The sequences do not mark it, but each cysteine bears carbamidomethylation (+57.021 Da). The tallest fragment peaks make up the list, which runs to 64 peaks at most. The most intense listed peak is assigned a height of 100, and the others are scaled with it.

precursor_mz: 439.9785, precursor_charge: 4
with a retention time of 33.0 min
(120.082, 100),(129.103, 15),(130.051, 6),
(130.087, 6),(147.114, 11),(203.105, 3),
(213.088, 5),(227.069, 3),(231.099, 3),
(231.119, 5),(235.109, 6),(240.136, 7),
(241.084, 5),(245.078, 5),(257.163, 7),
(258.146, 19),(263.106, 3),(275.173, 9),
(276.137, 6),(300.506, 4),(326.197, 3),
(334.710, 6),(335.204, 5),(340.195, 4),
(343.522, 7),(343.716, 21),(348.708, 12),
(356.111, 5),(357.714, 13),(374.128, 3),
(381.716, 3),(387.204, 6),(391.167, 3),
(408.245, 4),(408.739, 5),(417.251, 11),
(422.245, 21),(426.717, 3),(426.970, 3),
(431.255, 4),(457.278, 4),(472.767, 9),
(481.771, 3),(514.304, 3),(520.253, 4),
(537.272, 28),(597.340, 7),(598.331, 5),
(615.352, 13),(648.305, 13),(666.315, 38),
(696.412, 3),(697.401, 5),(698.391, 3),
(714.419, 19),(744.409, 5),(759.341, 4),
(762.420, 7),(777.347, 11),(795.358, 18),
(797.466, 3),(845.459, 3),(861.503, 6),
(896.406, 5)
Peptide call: KKAEGTVFTEEDFQK
Confidence in the match: 0.99
Modified residues: none | Elemental formula: C78H121N19O27 | Error: +9.6 ppm | Backbone bonds with an ion: 12 of 14 | Protein match: Active regulator of SIRT1 (RPS19BP1, Q86WX3) | Protein positions: 114-128 | Organism: Homo sapiens | Observed mass: 1755.885 Da | Residues the ladder does not order: A3-E4
Ions assigned:
120.082	F immonium
129.103	b2(2+)
130.087	y1-NH3
147.114	y1
203.105	internal TE-CO
213.088	internal TE-H2O
227.069	internal ED-H2O
231.099	internal TE
235.109	internal DF-CO
245.078	internal ED
257.163	y2-H2O
258.146	y2-NH3
263.106	internal DF
275.173	y2
276.137	internal FQ
348.708	b7-H2O(2+)
357.714	b7(2+)
391.167	internal DFQ
422.245	y3
457.278	b4
472.767	b9-H2O(2+)
481.771	b9(2+)
514.304	b5
537.272	y4
597.340	b6-H2O
598.331	b6-NH3
615.352	b6
648.305	y5-H2O
666.315	y5
696.412	b7-H2O
714.419	b7
777.347	y6-H2O
795.358	y6
896.406	y7

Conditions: The sample was prepared from Homo sapiens. Peptides were generated by digestion with trypsin. Which fragmentation method? HCD.